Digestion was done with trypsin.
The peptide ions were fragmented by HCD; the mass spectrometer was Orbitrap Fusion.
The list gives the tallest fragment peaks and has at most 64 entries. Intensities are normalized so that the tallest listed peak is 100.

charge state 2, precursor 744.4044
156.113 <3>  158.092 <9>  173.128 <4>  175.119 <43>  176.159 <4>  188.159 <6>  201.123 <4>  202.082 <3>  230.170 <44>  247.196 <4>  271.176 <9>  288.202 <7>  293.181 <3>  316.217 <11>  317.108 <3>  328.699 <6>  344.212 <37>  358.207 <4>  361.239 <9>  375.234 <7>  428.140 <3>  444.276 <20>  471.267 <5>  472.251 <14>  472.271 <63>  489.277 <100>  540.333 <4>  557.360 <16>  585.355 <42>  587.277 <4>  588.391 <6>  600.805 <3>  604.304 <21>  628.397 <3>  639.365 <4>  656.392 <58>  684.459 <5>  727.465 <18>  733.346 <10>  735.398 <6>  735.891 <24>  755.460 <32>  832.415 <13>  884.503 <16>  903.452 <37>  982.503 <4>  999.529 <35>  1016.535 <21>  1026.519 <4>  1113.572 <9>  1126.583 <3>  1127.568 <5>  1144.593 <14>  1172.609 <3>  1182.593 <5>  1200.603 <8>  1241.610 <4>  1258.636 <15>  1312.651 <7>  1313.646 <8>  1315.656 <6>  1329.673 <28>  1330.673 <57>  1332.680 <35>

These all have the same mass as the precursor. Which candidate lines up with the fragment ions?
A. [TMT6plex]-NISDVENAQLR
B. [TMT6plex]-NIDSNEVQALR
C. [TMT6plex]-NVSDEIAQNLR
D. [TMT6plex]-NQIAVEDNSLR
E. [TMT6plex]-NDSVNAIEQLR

Option D: [TMT6plex]-NQIAVEDNSLR. b and y ions matched: 5 for A, 6 for B, 5 for C, 19 for D and 5 for E.

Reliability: 0.99
Peak identities: 175.12 [y1 +R] | 288.20 [y2 +L] | 375.23 [y3 +S] | 489.28 [y4 +N] | 604.30 [y5 +D] | 733.35 [y6 +E] | 832.42 [y7 +V] | 903.45 [y8 +A] | 1016.54 [y9 +I] | 1144.59 [y10 +Q] | 344.21 [b1 +[TMT6plex]-N] | 472.27 [b2 +Q] | 585.36 [b3 +I] | 656.39 [b4 +A] | 755.46 [b5 +V] | 884.50 [b6 +E] | 999.53 [b7 +D] | 1113.57 [b8 +N] | 1200.60 [b9 +S] | 158.09 [y1-NH3] | 271.18 [y2-NH3] | 358.21 [y3-NH3] | 471.27 [y4-H2O] | 472.25 [y4-NH3] | 587.28 [y5-NH3] | 1126.58 [y10-H2O] | 1127.57 [y10-NH3] | 639.37 [b4-NH3] | 982.50 [b7-NH3] | 1182.59 [b9-H2O] | 316.22 [a1] | 444.28 [a2] | 557.36 [a3] | 628.40 [a4] | 727.47 [a5] | 1172.61 [a9] | 735.40 [prec-H2O++] | 735.89 [prec-NH3++] | 173.13 [internal SL-CO] | 201.12 [internal SL] | 202.08 [internal NS] | 317.11 [internal DNS] | 230.17 [tag ion]